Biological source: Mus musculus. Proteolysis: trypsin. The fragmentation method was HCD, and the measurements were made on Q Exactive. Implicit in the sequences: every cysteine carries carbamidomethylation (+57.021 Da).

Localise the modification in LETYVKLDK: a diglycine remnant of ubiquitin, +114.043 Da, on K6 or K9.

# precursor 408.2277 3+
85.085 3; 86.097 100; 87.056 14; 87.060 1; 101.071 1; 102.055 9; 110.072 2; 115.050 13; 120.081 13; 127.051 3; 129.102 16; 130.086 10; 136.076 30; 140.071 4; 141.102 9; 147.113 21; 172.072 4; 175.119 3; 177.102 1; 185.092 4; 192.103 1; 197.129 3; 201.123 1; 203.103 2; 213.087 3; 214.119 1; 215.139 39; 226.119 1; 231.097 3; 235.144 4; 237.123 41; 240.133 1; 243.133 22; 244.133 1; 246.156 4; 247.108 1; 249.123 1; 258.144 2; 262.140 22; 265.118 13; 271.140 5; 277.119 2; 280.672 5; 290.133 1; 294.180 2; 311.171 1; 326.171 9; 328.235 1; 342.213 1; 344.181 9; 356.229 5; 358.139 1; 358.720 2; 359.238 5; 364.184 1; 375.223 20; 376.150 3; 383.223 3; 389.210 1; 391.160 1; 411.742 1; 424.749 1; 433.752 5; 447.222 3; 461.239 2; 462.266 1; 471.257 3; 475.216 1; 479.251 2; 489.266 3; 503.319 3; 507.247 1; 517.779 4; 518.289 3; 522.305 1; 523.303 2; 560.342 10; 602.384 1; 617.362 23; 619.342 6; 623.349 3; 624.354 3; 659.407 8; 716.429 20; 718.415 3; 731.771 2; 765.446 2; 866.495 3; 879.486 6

It is on K6, making the peptide LETYVK[GG]LDK. A fit to y1 at 147.113, y2 at 262.140 and y3 at 375.223 is obtained with K6 and not with K9.

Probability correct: 0.99
Fragment matches:
ion	m/z
immonium L/I	86.097
immonium E	102.055
y1-H2O	129.102
y1-NH3	130.086
immonium Y	136.076
y1	147.113
internal ET-CO	203.103
internal ET-H2O	213.087
a2	215.139
internal ET	231.097
internal TY-CO	237.123
b2	243.133
internal TY-H2O	247.108
y2	262.140
internal TY	265.118
b3-H2O	326.171
internal K[GG]L-CO	328.235
internal VK[GG]	342.213
b3	344.181
internal K[GG]L	356.229
y5++	358.720
internal TYV	364.184
y3	375.223
internal K[GG]LD	471.257
a4	479.251
b4	507.247
y4	617.362
y5	716.429
y6	879.486